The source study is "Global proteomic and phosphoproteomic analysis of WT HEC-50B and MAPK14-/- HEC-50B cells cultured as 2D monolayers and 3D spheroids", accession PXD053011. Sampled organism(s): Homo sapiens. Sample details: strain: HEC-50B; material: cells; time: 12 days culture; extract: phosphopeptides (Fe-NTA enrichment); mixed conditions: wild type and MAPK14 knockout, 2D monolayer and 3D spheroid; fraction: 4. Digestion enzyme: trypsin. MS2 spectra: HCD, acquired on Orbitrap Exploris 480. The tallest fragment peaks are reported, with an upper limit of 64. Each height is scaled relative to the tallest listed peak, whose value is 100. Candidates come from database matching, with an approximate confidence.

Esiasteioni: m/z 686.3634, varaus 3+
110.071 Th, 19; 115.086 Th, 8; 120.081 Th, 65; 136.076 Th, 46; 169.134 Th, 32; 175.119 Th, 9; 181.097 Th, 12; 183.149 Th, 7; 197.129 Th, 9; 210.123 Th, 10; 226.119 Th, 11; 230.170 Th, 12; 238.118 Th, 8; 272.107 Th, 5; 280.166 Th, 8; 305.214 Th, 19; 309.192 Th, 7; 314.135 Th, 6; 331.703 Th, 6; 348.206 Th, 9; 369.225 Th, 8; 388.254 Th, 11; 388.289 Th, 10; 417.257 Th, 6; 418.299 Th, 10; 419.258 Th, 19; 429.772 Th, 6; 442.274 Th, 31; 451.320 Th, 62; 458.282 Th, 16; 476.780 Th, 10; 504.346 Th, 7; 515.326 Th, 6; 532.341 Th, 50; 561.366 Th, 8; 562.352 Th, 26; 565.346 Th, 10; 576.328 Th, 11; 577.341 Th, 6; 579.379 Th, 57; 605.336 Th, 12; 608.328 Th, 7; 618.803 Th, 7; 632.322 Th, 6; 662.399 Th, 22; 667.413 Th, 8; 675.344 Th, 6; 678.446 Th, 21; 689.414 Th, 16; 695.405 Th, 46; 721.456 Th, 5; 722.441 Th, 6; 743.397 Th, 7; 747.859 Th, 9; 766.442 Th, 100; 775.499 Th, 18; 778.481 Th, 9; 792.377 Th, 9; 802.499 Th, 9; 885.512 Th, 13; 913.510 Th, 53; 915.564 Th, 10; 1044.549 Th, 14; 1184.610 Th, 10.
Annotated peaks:
* 451.320 = y(1)+ +K[TMTpro]
* 579.379 = y(2)+ +Q
* 678.446 = y(3)+ +V
* 775.499 = y(4)+ +P
* 388.254 = y(4)++
* 419.258 = b(1)+ +[TMTpro]-N
* 532.341 = b(2)+ +I
* 695.405 = b(3)+ +Y
* 766.442 = b(4)+ +A
* 913.510 = b(5)+ +F
* 1044.549 = b(6)+ +M
* 561.366 = y(2)-H2O+
* 562.352 = y(2)-NH3+
* 429.772 = y(5)-H3PO4++
* 915.564 = y(6)-H3PO4+
* 458.282 = y(6)-H3PO4++
* 1184.610 = b(8)-H3PO4+
* 504.346 = a(2)+
* 667.413 = a(3)+
* 885.512 = a(5)+
* 169.134 = int. PV-CO
* 197.129 = int. PV
* 120.081 = F immonium
* 136.076 = Y immonium
* 305.214 = cleaved tag
Likeliest peptide: [TMTpro]-NIYAFMGT[Phospho]PVQK[TMTpro]
How sure: high, 99%
PTMs: a TMTpro tag on the N-terminus, phosphorylation on T8 and a TMTpro tag on K12
Precursor error: -1.5 ppm
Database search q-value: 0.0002
Protein: Proliferation marker protein Ki-67 (MKI67, P46013)
Position in protein: 1550-1561
Taxon: Homo sapiens